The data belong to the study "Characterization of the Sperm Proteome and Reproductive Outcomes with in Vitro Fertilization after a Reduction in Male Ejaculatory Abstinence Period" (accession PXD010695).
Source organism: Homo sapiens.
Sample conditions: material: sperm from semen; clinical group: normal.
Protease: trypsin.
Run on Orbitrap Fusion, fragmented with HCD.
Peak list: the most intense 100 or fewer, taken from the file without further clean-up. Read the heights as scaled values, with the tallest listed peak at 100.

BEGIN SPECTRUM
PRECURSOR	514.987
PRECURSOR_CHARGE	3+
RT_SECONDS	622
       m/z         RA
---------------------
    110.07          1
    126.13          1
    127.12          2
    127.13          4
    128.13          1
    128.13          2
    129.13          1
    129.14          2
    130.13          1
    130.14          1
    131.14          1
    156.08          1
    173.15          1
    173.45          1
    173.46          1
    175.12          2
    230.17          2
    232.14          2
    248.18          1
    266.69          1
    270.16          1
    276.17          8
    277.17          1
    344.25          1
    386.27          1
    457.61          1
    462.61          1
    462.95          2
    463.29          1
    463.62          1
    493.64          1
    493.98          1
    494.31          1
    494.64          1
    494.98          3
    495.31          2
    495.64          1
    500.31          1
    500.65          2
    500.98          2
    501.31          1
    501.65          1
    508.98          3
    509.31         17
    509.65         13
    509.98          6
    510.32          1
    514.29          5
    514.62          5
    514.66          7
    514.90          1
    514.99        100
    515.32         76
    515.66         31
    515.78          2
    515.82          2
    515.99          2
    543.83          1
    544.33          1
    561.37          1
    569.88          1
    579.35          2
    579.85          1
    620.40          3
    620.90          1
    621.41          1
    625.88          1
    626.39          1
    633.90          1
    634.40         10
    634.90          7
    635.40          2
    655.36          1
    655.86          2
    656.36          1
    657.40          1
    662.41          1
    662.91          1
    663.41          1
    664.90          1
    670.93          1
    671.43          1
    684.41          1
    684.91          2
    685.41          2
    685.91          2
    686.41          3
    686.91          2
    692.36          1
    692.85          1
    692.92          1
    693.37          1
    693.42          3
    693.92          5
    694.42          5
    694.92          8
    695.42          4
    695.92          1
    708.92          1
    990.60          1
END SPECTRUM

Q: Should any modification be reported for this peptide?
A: Yes, this peptide has a TMT 6/10/11-plex tag on the N-terminus and a TMT 6/10/11-plex tag on K7.

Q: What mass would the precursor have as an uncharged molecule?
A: Multiplying (m/z − 1.00728) by 3 gives a neutral mass of 1541.939 Da.

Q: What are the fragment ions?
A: [(175.12, "y1"), (276.17, "y2"), (543.83, "y8++"), (579.35, "y9++"), (386.27, "b1"), (569.88, "b7++"), (634.40, "b8++"), (561.37, "b7-NH3++"), (625.88, "b8-NH3++"), (508.98, "parent-H2O+++"), (509.31, "parent-NH3+++"), (514.99, "parent+++"), (230.17, "intact tag"), (126.13, "reporter"), (127.12, "reporter"), (127.13, "reporter"), (128.13, "reporter"), (128.13, "reporter"), (129.13, "reporter"), (129.14, "reporter"), (130.13, "reporter"), (130.14, "reporter"), (131.14, "reporter"), (277.17, "y2 isotope"), (509.65, "parent-NH3+++ isotope"), (509.98, "parent-NH3+++ 2nd isotope"), (510.32, "parent-NH3+++ 3rd isotope"), (515.32, "parent+++ isotope"), (515.66, "parent+++ 2nd isotope"), (515.99, "parent+++ 3rd isotope"), (544.33, "y8++ isotope"), (579.85, "y9++ isotope"), (626.39, "b8-NH3++ isotope"), (634.90, "b8++ isotope"), (635.40, "b8++ 2nd isotope")]

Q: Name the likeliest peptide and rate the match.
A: [+229.1629]-RAPGGIK[+229.1629]ETR
Probability: 0.98
Lower-ranked matches: none found

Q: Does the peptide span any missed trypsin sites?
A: 2; cleavage was missed after R1 and K7.